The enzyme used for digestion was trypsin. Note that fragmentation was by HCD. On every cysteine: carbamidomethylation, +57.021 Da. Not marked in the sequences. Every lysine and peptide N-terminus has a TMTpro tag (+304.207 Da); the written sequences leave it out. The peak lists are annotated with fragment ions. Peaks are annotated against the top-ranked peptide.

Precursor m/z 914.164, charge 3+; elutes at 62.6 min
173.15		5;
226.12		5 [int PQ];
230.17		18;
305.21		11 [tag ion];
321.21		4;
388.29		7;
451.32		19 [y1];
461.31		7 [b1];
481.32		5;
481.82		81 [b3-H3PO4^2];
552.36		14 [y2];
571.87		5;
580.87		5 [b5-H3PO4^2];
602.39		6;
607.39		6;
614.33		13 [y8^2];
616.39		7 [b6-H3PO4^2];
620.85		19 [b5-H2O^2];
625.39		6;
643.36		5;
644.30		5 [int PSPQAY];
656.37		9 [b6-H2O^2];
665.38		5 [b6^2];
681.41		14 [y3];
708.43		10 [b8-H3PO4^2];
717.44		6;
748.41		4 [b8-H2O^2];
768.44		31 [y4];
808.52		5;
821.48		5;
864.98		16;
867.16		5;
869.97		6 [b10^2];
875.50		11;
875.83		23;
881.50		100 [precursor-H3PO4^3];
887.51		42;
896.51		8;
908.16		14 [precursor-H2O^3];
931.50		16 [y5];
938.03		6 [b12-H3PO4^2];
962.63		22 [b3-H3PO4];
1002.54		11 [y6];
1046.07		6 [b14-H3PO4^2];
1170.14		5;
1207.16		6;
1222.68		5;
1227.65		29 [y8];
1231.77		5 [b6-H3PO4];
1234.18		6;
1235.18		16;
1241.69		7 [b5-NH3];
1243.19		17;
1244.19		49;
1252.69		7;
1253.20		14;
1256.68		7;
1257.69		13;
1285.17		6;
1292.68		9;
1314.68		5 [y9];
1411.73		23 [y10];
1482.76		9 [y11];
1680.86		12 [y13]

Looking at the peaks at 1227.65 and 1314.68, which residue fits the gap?
Observed difference: 87.03. Matching residue: serine (S). Residue mass: 87.03.

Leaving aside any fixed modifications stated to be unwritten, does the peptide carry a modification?
Yes, list phosphorylation on S3.

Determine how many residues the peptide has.
Its length is 16 residues.

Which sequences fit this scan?
RKS[Phospho]PTAPSPQAYSETK (99%)